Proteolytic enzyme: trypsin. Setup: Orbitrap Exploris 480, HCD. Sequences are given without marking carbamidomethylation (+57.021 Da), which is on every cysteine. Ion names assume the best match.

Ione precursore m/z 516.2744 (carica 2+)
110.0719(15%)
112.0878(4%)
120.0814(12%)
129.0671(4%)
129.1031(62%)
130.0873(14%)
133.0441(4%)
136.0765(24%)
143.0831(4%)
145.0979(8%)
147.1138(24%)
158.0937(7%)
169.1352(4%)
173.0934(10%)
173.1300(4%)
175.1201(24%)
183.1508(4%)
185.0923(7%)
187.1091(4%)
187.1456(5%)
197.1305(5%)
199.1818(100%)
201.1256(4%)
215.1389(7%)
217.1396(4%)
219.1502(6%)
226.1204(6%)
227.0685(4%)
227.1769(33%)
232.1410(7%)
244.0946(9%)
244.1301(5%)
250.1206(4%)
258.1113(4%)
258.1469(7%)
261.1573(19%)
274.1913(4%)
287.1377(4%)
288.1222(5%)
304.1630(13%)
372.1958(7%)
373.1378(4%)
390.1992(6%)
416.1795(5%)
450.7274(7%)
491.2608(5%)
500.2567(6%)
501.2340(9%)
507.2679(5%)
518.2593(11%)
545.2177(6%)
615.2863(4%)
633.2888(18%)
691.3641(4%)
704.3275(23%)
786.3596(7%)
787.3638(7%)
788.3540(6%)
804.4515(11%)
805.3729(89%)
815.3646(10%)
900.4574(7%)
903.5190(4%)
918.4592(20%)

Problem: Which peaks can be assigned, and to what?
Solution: 147.11 (y1 +K), 261.16 (y2 +N), 390.20 (y3 +E), 518.26 (y4 +Q), 633.29 (y5 +D), 704.33 (y6 +A), 805.37 (y7 +T), 918.46 (y8 +L), 227.18 (b2 +IL), 129.10 (y1-H2O), 130.09 (y1-NH3), 244.13 (y2-NH3), 501.23 (y4-NH3), 787.36 (y7-H2O), 788.35 (y7-NH3), 450.73 (y8-H2O^2), 199.18 (a2), 507.27 (prec-H2O^2), 145.10 (internal TA-CO), 173.09 (internal TA), 187.15 (internal LT-CO), 197.13 (internal LT-H2O), 215.14 (internal LT), 244.09 (internal DQ), 258.11 (internal QE), 288.12 (internal TAD), 373.14 (internal DQE), 416.18 (internal TADQ)

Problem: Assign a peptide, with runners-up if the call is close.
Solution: ILTADQENK - 0.99

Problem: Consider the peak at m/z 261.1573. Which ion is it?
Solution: mz=261.1573; ion=y2; description=the last 2 residues (NK), charge 1+

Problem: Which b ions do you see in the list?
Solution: b2.

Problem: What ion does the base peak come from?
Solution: m/z 199.1818 = a2; the first 2 residues (IL), charge 1+, minus CO.

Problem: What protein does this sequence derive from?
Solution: Kinesin motor domain-containing protein (A0A8R2HP16), residues 816 to 824 (not unique: other genes encoding it, 3).